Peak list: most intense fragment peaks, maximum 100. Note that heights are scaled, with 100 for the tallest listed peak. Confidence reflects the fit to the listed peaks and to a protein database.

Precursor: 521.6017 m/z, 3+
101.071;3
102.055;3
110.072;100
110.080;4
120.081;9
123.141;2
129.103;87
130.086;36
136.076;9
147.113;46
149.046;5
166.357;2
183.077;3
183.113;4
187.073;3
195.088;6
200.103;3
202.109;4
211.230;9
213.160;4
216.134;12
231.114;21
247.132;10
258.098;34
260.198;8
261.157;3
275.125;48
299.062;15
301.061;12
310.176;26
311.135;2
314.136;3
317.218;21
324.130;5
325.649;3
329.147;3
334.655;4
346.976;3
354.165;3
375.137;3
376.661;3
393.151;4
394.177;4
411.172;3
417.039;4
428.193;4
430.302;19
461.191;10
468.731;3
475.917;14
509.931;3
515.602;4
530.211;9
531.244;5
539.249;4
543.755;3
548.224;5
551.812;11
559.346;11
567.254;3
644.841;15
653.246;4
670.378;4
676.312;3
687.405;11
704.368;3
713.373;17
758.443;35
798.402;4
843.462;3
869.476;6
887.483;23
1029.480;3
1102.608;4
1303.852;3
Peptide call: HHGESKEAQELGLK (prob. 99%)
Elemental formula: C66H107N21O23 | Error: -1.0 ppm | Intensity explained: 72% | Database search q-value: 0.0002 | Protein match: Anaerobic ribonucleoside triphosphate reductase (nrdD, Q18CJ6) | Location: 583-596 | Organism: Clostridioides difficile | Measured neutral mass: 1561.783 Da | Residues the ladder does not order: G3-E4
What each peak is: {"Imm-Q": 101.071, "Imm-E": 102.055, "Imm-H": 110.072, "y1-H2O": 129.103, "y1-NH3": 130.086, "y1": 147.113, "internal GE": 187.073, "internal HG": 195.088, "internal AQ": 200.103, "internal SK": 216.134, "a2": 247.132, "y2": 260.198, "b2": 275.125, "internal EAQ-H2O": 311.135, "b3-H2O": 314.136, "y3": 317.218, "internal HGE": 324.130, "internal EAQ": 329.147, "b7-H2O++": 394.177, "y4": 430.302, "b4": 461.191, "y13+++": 475.917, "precursor-H2O+++": 515.602, "b5-H2O": 530.211, "b5": 548.224, "y10++": 551.812, "y5": 559.346, "b10++": 567.254, "y12++": 644.841, "y6-NH3": 670.378, "b6": 676.312, "y6": 687.405, "y13-H2O++": 704.368, "y13++": 713.373, "y7": 758.443, "y8-H2O": 869.476, "y8": 887.483, "y10": 1102.608}

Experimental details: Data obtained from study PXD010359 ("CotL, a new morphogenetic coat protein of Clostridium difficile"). Sample origin: Clostridioides difficile 630. Spore protein pellets in 8 M urea/100 mM NH4HCO3, sonicated, reduced (TCEP), alkylated (iodoacetamide), digested with Lys-C then trypsin, C18 desalted; nLC-1000 coupled to Q Exactive HF, DDA. The sample: strain: 630; material: spores; extract: total spore proteins, urea 8 M. The digest was prepared with trypsin. Fragment spectra were generated by HCD and measured on Q Exactive HF.